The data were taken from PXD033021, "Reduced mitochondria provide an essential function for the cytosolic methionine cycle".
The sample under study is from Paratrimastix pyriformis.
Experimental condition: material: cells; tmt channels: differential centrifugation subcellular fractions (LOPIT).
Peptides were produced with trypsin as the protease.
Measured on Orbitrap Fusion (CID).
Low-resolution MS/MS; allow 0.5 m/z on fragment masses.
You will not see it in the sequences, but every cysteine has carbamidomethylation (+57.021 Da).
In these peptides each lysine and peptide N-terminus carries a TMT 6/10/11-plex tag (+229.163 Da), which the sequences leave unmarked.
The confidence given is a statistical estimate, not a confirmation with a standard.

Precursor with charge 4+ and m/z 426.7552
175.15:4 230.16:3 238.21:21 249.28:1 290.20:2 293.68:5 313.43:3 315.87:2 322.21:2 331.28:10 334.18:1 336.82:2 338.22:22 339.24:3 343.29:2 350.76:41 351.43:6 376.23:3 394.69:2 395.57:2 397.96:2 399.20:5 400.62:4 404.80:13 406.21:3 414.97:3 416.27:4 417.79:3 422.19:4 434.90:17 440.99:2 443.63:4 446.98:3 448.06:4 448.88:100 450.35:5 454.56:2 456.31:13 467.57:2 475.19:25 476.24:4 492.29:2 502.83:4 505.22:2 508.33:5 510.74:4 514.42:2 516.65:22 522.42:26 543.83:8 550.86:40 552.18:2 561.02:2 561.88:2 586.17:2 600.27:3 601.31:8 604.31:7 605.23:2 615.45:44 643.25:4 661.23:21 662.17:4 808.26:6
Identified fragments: 175.15 [y1], 338.22 [y2], 475.19 [y3], 238.21 [y3²⁺], 604.31 [y4], 661.23 [y5], 331.28 [y5²⁺], 808.26 [y6], 404.80 [y6²⁺], 502.83 [y8²⁺], 350.76 [b2²⁺], 448.88 [b4²⁺], 522.42 [b5²⁺], 550.86 [b6²⁺], 615.45 [b7²⁺], 456.31 [b8³⁺], 476.24 [y3 13C], 605.23 [y4 13C], 662.17 [y5 13C]
Rank 1: LKPVFGEHYR
Confidence: 0.99
Chemical formula: C75[13C]8H128N18[15N]2O18
Backbone bonds with an ion: 7 of 9
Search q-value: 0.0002
Protein's organism: Paratrimastix pyriformis
Neutral mass: 1702.992 Da